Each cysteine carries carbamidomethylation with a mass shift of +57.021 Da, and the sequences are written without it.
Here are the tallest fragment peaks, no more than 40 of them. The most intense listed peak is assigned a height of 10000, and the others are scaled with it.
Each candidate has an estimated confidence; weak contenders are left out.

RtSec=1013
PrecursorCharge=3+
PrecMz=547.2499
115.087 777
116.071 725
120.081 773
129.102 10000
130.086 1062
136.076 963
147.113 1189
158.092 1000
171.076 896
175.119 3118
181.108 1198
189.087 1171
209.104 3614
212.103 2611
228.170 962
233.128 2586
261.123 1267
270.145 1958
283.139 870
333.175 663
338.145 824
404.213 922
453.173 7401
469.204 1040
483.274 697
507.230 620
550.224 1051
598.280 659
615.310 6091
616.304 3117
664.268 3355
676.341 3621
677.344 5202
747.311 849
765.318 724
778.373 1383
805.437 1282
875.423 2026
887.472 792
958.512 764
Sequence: HAEDPNTPYPNAADK [0.99]
Monoisotopic mass: 1638.7274 Da; Precursor error: +0.3 ppm; Backbone bonds with an ion: 11 of 14; Order not fixed by the main ion series: H1-A2, P10-N11, A13-D14
Peak identities: {"y1-H2O": 129.102, "y1-NH3": 130.086, "imm Y": 136.076, "y1": 147.113, "a2": 181.108, "b2": 209.104, "internal PN": 212.103, "internal PY-CO": 233.128, "internal PY": 261.123, "internal PNA": 283.139, "y3": 333.175, "b3": 338.145, "y4": 404.213, "b4": 453.173, "internal PNAAD": 469.204, "b5": 550.224, "y6-NH3": 598.280, "y6": 615.310, "b6": 664.268, "b14^2+": 747.311, "b7": 765.318, "y7": 778.373, "y8": 875.423}

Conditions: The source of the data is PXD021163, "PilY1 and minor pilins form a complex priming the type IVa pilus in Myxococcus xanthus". Species sampled: Myxococcus xanthus DK 1622. Experimental condition: strain: DK1622 derivative. Protease used: trypsin. For these measurements the instrument was Q Exactive.